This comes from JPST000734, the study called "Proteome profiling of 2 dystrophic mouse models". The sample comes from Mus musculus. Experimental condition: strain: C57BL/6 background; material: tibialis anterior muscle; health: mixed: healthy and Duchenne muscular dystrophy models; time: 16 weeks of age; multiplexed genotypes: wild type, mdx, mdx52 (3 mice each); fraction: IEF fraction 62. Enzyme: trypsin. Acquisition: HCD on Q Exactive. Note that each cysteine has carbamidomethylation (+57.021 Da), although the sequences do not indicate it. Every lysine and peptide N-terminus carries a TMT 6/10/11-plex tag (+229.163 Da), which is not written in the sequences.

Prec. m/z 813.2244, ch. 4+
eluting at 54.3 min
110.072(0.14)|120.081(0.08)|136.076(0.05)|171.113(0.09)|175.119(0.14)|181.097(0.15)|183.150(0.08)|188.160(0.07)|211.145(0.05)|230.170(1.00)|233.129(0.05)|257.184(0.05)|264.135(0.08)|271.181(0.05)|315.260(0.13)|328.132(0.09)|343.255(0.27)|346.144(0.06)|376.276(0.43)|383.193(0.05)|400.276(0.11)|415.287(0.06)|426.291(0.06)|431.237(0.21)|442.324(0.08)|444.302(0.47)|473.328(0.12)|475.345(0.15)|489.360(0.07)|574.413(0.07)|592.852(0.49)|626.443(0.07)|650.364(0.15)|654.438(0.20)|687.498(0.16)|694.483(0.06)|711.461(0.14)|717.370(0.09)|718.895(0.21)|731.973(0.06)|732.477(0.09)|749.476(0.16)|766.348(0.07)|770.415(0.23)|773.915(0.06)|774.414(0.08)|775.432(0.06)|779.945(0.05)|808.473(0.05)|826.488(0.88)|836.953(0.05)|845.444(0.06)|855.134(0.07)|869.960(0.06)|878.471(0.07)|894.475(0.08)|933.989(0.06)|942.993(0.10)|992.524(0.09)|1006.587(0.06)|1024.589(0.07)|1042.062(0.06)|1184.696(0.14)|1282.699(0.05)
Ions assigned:
imm F 120.081
imm Y 136.076
whole tag 230.170
a1 315.260
b1 343.255
y1 376.276
b2 442.324
y2 475.345
y3 574.413
y4 687.498
b4-NH3 694.483
y9++ 731.973
y9++ isotope 732.477
b13++ 836.953
b19+++ 855.134
b14++ 894.475
Leading candidate: LVIRPYTPVSSDDDKGFVDLVVK
Assignment confidence: good, 90%
Modified residues: only the fixed ones; Theoretical neutral mass: 3248.8629 Da; Mass error: +1.7 ppm; Bond coverage: 8 of 22; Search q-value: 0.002; From protein: NADH-cytochrome b5 reductase 3 (Cyb5r3, Q9DCN2); Location: 89-111; Taxon: Mus musculus; Neutral mass: 3248.868 Da; Termini: one end was not made by the enzyme; Order not fixed by the main ion series: I3-D13, K15-D19